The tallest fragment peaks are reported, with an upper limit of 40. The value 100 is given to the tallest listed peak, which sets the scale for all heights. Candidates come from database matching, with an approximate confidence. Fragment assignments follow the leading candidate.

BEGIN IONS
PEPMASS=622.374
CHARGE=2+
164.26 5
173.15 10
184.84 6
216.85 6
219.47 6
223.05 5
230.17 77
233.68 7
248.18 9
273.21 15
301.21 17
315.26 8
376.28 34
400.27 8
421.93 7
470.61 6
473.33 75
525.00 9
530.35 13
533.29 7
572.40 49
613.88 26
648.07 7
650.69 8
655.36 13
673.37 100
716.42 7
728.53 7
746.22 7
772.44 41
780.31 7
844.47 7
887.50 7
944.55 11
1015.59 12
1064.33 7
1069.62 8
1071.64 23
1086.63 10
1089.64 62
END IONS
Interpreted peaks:
intact tag: 230.17
a1: 273.21
b1: 301.21
y1: 376.28
b2: 400.27
y2: 473.33
y3: 530.35
y5: 716.42
y7: 844.47
Proposed peptide: (+229.16)-AVGAGEGPK(+229.16), probability 99%
Chemical formula: C49[13C]8H96N12[15N]2O16
Monoisotopic mass: 1242.7338 Da
Explained intensity: 34%
Bonds covered: 6 of 8
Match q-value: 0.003
Precursor neutral mass: 1242.733 Da

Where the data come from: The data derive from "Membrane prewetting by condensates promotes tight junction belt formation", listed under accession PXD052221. Sample origin: Canis lupus familiaris. Conditions of this sample: strain: MDCK-II. Protease: trypsin. Instrument | Orbitrap Fusion Lumos.